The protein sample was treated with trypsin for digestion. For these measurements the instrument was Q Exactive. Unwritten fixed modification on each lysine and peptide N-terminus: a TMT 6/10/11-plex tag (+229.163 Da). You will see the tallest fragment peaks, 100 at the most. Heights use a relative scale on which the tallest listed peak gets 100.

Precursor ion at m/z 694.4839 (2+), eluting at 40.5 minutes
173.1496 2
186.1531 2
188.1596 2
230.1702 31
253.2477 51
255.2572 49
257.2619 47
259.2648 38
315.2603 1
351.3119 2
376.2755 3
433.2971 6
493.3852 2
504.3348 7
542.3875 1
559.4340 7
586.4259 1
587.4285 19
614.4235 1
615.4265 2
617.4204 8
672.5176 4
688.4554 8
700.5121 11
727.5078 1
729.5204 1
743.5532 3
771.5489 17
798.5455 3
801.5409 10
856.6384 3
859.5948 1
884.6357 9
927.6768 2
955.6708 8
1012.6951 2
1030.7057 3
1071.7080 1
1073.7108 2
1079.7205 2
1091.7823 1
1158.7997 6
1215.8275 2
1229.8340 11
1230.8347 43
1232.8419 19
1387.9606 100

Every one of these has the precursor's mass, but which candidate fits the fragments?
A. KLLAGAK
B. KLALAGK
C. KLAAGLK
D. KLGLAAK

KLALAGK, labeled B. Matches among the b and y ions: 8 for A, 12 for B, 8 for C and 6 for D.

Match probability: 0.99
Peak annotations: precursor = 1387.9606, whole tag = 230.1702, b1 = 587.4285, b3 = 771.5489, b2 = 700.5121, y6 = 801.5409, b4 = 884.6357, b5 = 955.6708, y5 = 688.4554, y4 = 617.4204, y3 = 504.3348, a1 = 559.4340, y2 = 433.2971, a2 = 672.5176, a4 = 856.6384, y1 = 376.2755, a3 = 743.5532, a5 = 927.6768, b6 = 1012.6951